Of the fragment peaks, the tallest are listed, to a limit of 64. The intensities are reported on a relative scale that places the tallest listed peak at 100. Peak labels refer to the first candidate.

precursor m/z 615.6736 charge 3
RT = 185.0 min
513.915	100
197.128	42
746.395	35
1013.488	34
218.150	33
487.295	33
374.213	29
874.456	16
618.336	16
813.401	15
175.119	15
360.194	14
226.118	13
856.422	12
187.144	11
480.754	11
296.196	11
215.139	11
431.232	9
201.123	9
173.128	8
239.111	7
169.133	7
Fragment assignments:
- 175.119: y1
- 374.213: y3
- 487.295: y4
- 618.336: y5
- 746.395: y6
- 874.456: y7
- 215.139: b2
- 197.128: b2-H2O
- 296.196: b3-H2O
- 187.144: a2
- 173.128: internal-TV-CO
- 201.123: internal-TV
Peptide call: LTVPVYAQVQQMLAQR
Estimated confidence: good
Backbone bonds with an ion: 7 of 15
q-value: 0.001
Species: Pseudomonas aeruginosa

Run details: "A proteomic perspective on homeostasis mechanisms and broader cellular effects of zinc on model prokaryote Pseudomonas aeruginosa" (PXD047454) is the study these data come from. The sample comes from Pseudomonas aeruginosa PAO1. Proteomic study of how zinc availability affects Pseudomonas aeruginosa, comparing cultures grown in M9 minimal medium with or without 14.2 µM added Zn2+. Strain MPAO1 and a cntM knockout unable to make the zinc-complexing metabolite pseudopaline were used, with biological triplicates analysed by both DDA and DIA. Sample conditions: material: cells; medium: M9 minimal medium; time: 16 h (mid-log phase). enzyme=trypsin. Instrument | Q Exactive.